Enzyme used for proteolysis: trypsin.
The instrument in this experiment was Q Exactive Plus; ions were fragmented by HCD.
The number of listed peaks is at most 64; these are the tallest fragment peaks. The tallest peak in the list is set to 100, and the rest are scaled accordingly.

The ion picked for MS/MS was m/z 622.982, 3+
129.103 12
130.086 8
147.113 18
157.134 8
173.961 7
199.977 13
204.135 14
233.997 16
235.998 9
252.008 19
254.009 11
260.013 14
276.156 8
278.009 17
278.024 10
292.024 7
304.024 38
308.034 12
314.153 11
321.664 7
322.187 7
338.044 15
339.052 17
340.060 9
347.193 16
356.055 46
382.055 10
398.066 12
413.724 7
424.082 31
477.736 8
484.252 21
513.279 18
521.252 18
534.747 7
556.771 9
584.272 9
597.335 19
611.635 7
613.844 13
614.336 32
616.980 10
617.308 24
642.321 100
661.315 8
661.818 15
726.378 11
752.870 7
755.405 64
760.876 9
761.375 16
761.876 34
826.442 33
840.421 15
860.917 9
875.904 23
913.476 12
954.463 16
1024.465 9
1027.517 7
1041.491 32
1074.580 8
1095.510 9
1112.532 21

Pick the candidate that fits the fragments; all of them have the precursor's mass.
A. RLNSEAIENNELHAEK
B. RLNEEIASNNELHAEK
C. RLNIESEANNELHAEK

RLNEEIASNNELHAEK, labeled B. Matched ions (b and y): 13 for A, 23 for B and 13 for C.

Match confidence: 99%
Assignments: 129.103 [y1-H2O] | 130.086 [y1-NH3] | 147.113 [y1] | 276.156 [y2] | 321.664 [b5²⁺] | 322.187 [internal LHA] | 347.193 [y3] | 413.724 [b7²⁺] | 477.736 [y8²⁺] | 484.252 [y4] | 513.279 [b4] | 521.252 [y9²⁺] | 556.771 [y10²⁺] | 597.335 [y5] | 616.980 [precursor-H2O³⁺] | 617.308 [precursor-NH3³⁺] | 642.321 [b5] | 726.378 [y6] | 755.405 [b6] | 760.876 [b13²⁺] | 761.375 [b13²⁺ iso1] | 826.442 [b7] | 840.421 [y7] | 860.917 [b15²⁺] | 913.476 [b8] | 954.463 [y8] | 1024.465 [y9-NH3] | 1027.517 [b9] | 1041.491 [y9] | 1095.510 [y10-NH3] | 1112.532 [y10]